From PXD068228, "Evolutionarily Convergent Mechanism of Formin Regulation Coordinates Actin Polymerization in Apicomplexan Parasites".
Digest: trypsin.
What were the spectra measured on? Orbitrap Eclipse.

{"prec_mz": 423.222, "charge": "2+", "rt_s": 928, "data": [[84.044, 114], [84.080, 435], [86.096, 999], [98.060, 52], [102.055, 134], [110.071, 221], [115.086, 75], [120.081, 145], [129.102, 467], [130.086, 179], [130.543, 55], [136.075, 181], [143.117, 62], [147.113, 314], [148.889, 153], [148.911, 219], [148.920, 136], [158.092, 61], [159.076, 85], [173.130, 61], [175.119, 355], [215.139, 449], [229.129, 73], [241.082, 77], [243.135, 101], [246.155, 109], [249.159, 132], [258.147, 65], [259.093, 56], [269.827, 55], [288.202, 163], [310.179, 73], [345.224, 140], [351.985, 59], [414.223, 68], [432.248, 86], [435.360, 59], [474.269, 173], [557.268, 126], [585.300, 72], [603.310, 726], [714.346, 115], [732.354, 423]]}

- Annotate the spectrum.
  y1 at 175.12, y2 at 288.20, y4 at 474.27, y5 at 603.31, y6 at 732.35, b2 at 243.14, y1-NH3 at 158.09, y5-H2O at 585.30, y6-H2O at 714.35, a2 at 215.14, parent-H2O²⁺ at 414.22, int(EE-H2O) at 241.08, int(EE) at 259.09, immonium E-H2O at 84.04, immonium L/I at 86.10, immonium E at 102.06

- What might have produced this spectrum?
  IEEGEIR (98%)

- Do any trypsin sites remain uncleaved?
  Zero.

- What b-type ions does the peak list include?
  b2.